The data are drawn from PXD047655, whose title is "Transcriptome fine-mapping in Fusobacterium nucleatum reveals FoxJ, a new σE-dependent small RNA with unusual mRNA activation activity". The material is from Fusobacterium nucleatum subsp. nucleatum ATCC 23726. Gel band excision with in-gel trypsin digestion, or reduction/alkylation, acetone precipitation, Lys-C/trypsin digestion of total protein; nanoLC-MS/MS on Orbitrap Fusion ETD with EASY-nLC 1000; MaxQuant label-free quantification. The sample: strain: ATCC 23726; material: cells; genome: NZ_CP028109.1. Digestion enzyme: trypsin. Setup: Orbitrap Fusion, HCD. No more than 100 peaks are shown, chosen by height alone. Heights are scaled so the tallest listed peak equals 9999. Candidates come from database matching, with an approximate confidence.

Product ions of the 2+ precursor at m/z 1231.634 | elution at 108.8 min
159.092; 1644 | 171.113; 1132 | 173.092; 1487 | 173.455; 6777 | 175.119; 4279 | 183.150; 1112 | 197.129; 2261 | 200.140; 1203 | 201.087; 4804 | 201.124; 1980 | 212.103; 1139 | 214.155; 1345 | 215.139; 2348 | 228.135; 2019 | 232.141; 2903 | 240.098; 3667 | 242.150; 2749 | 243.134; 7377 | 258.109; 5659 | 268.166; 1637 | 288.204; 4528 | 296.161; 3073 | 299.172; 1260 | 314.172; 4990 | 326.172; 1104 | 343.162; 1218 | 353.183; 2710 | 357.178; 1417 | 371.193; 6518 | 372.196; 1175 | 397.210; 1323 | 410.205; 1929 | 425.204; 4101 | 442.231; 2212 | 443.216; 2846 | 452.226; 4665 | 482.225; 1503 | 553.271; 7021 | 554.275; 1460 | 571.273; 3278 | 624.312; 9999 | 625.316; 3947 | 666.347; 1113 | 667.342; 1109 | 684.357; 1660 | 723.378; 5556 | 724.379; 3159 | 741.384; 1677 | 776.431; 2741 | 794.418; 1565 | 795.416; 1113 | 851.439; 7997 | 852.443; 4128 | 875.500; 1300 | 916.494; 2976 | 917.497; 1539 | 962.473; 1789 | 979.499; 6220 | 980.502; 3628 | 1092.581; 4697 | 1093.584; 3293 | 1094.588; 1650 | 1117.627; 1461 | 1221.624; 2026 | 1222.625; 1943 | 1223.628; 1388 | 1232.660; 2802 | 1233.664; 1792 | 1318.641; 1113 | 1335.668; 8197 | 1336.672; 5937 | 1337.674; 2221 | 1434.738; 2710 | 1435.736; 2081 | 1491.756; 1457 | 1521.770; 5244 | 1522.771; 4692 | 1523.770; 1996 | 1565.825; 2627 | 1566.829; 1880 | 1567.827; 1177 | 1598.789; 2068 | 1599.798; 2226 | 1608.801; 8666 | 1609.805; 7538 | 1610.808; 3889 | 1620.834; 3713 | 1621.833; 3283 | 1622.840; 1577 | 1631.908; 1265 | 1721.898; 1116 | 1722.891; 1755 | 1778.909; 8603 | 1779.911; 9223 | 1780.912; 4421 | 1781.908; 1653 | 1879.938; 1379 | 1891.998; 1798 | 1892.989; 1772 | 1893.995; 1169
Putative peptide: EALEQIGLSSVNELQGAVATGYGR
Match confidence: 99%
Mods: none
Calculated mass: 2461.2449 Da
Share of listed intensity explained: 79%
Bonds covered: 21 of 23
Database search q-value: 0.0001
Source protein: (R)-2-hydroxyglutaryl-CoA dehydratase activator (hgdC, D5RC21)
Observed mass: 2461.253 Da
Order not shown by the fragments: E1-A2, G21-Y22
Annotated peaks: [(624.31, "y6"), (1779.91, "y18 isotope"), (1608.80, "y16"), (1778.91, "y18"), (1335.67, "y13"), (851.44, "y9"), (1609.81, "y16 isotope"), (243.13, "internal LE"), (553.27, "y5"), (371.19, "internal LEQ"), (979.50, "y10"), (1336.67, "y13 isotope"), (258.11, "internal EQ"), (723.38, "y7"), (1521.77, "y15"), (314.17, "b3"), (201.09, "b2"), (1092.58, "y11"), (1522.77, "y15 isotope"), (452.23, "y4"), (1780.91, "y18 2nd isotope"), (175.12, "y1"), (852.44, "y9 isotope"), (425.20, "b4-H2O"), (625.32, "y6 isotope"), (1610.81, "y16 2nd isotope"), (240.10, "internal EQ-H2O"), (980.50, "y10 isotope"), (1093.58, "y11 isotope"), (571.27, "b5"), (724.38, "y7 isotope"), (296.16, "b3-H2O"), (232.14, "y2"), (443.22, "b4"), (242.15, "internal QI"), (353.18, "internal LEQ-H2O"), (1434.74, "y14"), (215.14, "internal LE-CO"), (1337.67, "y13 2nd isotope"), (442.23, "internal ALEQ"), (1435.74, "y14 isotope"), (1221.62, "y12"), (228.14, "internal GAV"), (1523.77, "y15 2nd isotope"), (201.12, "internal LS"), (1222.63, "y12 isotope"), (1892.00, "y19"), (962.47, "y10-NH3"), (1892.99, "y19 isotope"), (1722.89, "y17 isotope"), (741.38, "b7"), (684.36, "b6"), (1781.91, "y18 3rd isotope"), (1094.59, "y11 2nd isotope"), (794.42, "y8"), (173.09, "a2"), (554.28, "y5 isotope"), (357.18, "internal NEL"), (1223.63, "y12 2nd isotope"), (214.16, "internal QI-CO"), (299.17, "internal QIG"), (343.16, "internal VNE"), (372.20, "internal LEQ isotope"), (1894.00, "y19 2nd isotope"), (171.11, "internal IG"), (1721.90, "y17"), (666.35, "b6-H2O"), (795.42, "y8 isotope"), (1318.64, "y13-NH3")]